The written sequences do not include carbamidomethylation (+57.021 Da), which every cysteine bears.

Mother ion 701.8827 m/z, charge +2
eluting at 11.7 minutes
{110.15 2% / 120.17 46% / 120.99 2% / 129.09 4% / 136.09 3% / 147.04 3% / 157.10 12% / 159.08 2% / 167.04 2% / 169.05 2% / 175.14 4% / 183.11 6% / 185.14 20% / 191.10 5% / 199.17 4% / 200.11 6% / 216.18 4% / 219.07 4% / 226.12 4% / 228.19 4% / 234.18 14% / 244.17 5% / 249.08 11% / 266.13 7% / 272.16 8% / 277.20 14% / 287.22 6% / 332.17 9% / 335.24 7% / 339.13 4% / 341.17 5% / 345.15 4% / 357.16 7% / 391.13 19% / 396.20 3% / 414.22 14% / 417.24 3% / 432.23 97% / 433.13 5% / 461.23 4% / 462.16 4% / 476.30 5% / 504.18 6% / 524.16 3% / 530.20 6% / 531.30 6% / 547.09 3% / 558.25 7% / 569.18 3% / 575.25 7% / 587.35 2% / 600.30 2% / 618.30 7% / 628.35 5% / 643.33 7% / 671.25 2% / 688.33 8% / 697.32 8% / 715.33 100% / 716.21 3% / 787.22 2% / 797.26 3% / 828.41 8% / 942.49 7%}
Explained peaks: 147.04 -> y1 +K; 234.18 -> y2 +S; 335.24 -> y3 +T; 432.23 -> y4 +P; 531.30 -> y5 +V; 618.30 -> y6 +S; 715.33 -> y7 +P; 828.41 -> y8 +L; 942.49 -> y9 +N; 185.14 -> b2 +LA; 332.17 -> b3 +F; 461.23 -> b4 +E; 575.25 -> b5 +N; 688.33 -> b6 +L; 129.09 -> y1-H2O; 216.18 -> y2-H2O; 414.22 -> y4-H2O; 600.30 -> y6-H2O; 697.32 -> y7-H2O; 167.04 -> b2-H2O; 558.25 -> b5-NH3; 671.25 -> b6-NH3; 157.10 -> a2; 120.17 -> imm F; 716.21 -> y7 M+1
Peptide call: LAFENLPSVPTSK (confident)
Modifications: none
Molecular formula: C64H103N15O20
Calculated monoisotopic mass: 1401.7504 Da
Order not fixed by the main ion series: L1-A2

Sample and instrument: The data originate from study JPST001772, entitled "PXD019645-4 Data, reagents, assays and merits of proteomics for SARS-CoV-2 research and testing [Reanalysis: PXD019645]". Enzymatic digestion was performed using trypsin. The mass spectrometer used for acquisition was Orbitrap Fusion Lumos. Fragment m/z values are accurate only to about 0.5.